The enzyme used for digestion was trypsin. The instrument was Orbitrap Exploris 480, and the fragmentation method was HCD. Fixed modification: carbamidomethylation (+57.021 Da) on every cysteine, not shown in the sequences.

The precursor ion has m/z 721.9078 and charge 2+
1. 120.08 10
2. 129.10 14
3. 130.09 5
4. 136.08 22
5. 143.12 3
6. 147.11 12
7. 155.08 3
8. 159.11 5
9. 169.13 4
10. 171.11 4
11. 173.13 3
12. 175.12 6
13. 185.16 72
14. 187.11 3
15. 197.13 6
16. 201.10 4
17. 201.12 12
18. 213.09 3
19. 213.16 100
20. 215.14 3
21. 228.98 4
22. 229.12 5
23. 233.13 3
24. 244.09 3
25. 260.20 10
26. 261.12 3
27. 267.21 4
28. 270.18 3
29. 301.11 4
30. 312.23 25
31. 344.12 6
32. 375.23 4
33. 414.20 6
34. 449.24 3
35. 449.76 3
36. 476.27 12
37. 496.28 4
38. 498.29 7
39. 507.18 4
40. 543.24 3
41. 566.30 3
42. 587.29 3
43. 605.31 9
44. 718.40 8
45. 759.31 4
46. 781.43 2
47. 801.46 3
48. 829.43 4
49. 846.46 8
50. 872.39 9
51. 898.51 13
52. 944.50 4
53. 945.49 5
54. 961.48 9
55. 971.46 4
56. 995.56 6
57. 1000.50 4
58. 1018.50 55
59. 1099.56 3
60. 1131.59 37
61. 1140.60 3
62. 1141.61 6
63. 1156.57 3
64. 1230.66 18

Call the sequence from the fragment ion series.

The precursor at m/z 721.9078 with charge 2+ has a neutral mass of 1441.801 Da.

y series, read from the C-terminus, starting from water plus a proton (19.018):
y1 147.11: +128.09 = K
y2 260.20: +113.09 = L/I
y3 375.23: +115.03 = D
y4 476.27: +101.04 = T
y5 605.31: +129.04 = E
y6 718.40: +113.09 = L/I
y7 846.46: +128.06 = Q
y8 961.48: +115.02 = D
y9 1018.50: +57.02 = G
y10 1131.59: +113.09 = L/I
y11 1230.66: +99.07 = V
MH+ minus the last y ion: 212.15 = perhaps L/I + V (order unknown)

From the N-terminus, the b series, with one proton (1.007) as its origin:
b2 213.16: +212.15 = perhaps L/I + V (order unknown)
b3 312.23: +99.07 = V

So far the sequence reads <gap 212.15>VLGDQLETDLK, with masses in place of the unread parts. Leu and Ile weigh the same, so both are written L.

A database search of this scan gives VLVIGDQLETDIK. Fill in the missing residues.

212.15: VL, 212.152 by calculation
Calculated mass 1441.803 Da; observed 1441.801 Da.

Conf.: 99%
Peaks accounted for: 129.10 -> y1-18, 130.09 -> y1-17, 143.12 -> int(IG-28), 147.11 -> y1, 171.11 -> int(IG), 185.16 -> a2, 201.12 -> int(DI-28), 213.16 -> b2, 229.12 -> int(DI), 244.09 -> int(DQ), 260.20 -> y2, 270.18 -> int(VIG), 301.11 -> int(GDQ), 312.23 -> b3, 375.23 -> y3, 414.20 -> int(IGDQ), 476.27 -> y4, 566.30 -> y10^2+, 605.31 -> y5, 718.40 -> y6, 829.43 -> y7-17, 846.46 -> y7, 961.48 -> y8, 1000.50 -> y9-18, 1018.50 -> y9, 1131.59 -> y10, 1230.66 -> y11